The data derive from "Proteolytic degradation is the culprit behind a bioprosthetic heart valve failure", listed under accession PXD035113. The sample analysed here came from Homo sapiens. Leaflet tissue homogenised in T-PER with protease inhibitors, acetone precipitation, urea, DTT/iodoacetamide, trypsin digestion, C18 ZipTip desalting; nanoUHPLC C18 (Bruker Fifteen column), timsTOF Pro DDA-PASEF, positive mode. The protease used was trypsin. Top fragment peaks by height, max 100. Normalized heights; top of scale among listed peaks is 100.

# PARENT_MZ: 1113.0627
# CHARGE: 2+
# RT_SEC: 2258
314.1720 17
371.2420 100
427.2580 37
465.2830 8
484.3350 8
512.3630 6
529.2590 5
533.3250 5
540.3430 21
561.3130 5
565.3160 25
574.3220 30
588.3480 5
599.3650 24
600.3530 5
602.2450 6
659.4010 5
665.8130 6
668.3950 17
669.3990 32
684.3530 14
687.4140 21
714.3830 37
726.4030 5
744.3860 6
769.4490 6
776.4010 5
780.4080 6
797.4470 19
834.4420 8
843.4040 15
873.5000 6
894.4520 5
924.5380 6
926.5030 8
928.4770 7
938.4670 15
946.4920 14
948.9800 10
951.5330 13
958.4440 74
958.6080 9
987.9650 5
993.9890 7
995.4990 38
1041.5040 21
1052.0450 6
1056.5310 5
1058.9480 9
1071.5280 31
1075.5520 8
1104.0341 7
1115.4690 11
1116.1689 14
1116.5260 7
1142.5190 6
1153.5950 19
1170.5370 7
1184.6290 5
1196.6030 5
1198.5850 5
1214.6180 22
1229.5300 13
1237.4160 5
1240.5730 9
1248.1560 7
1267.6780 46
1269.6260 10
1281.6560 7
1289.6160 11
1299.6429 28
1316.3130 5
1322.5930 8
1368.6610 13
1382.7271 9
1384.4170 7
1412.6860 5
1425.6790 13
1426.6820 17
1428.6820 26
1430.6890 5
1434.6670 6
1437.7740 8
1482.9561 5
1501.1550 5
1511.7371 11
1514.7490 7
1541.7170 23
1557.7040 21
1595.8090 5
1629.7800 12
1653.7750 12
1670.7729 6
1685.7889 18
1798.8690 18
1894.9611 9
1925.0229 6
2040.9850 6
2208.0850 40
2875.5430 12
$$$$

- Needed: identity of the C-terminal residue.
  That is arginine (R).

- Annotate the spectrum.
  314.1720 b3; 371.2420 y3; 427.2580 b4; 540.3430 b5; 668.3950 b6; 714.3830 y6; 769.4490 a7; 780.4080 b7-NH3; 797.4470 b7; 843.4040 y7; 958.4440 y8; 1041.5040 b9; 1071.5280 y9; 1184.6290 y10; 1267.6780 b11; 1281.6560 y11-H2O; 1299.6429 y11; 1382.7271 b12; 1428.6820 y12; 1511.7371 b13; 1557.7040 y13; 1685.7889 y14; 1798.8690 y15; 1894.9611 y16-NH3; 2040.9850 y17

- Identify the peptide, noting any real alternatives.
  ALEILQEEDLIDEDDIPVR
Estimated probability: 99%

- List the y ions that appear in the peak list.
  y3, y6, y7, y8, y9, y10, y11, y12, y13, y14, y15 and y17.